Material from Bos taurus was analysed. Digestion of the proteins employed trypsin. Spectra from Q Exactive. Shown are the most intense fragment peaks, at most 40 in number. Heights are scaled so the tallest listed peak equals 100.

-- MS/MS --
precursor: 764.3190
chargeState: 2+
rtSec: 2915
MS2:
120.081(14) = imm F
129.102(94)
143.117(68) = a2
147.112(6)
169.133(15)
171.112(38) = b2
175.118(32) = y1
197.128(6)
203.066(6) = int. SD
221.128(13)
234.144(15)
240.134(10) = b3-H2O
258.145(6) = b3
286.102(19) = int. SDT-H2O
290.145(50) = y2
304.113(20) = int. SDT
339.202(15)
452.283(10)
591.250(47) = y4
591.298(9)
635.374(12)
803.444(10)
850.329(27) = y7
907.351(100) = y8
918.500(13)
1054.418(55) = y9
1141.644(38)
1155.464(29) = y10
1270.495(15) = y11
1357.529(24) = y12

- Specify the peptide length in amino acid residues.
  Peptide length = 14 residues.

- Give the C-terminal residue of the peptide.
  Arginine [R].

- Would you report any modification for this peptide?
  Modifications to report: none.

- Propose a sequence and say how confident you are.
  AVSDTFGSGDWDDR
Certainty: 99%
Other candidates: n/a

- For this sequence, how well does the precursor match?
  Theory gives m/z 764.3210; the error is then -2.6 ppm.

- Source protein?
  PP1201 protein (TMBIM1, Q6QRN7), residues 76 to 89.